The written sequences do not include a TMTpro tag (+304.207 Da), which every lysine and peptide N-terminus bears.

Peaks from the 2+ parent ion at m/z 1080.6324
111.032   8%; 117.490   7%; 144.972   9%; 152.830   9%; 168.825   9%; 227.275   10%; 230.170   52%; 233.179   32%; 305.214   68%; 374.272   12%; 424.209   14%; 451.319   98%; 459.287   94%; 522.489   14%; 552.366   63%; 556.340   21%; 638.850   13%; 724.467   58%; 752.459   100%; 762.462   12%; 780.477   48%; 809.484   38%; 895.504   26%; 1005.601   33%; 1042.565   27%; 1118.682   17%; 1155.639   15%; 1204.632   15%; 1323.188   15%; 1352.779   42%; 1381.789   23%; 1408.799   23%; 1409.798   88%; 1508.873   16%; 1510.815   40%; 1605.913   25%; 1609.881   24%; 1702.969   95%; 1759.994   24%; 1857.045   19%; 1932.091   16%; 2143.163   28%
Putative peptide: PGPPVGPVIFDEVTK [0.99]
Chemical formula: C89[13C]14H164N18[15N]4O27; Monoisotopic mass: 2159.2487 Da; Matched intensity: 53%; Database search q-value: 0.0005; Source protein: Titin (Ttn, A2ASS6); Position in protein: 18701-18715; Organism: Mus musculus; Residues whose order the peaks leave open: P1-G2, P4-V5, P7-V8, E12-V13
Peaks accounted for: 305.214 whole tag, 374.272 a1+, 451.319 y1+, 459.287 b2+, 552.366 y2+, 556.340 b3+, 724.467 a5+, 752.459 b5+, 762.462 y4-H2O+, 780.477 y4+, 809.484 b6+, 895.504 y5+, 1005.601 b8+, 1042.565 y6+, 1118.682 b9+, 1408.799 y10+

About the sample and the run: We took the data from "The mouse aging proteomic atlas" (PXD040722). Taxon: Mus musculus. Sample details: strain: C57BL/6J; genotype: wild type; mixed in run: ages 6, 15, 24 and 30 months. Digestion protease: trypsin. Instrument used: Orbitrap Fusion Lumos.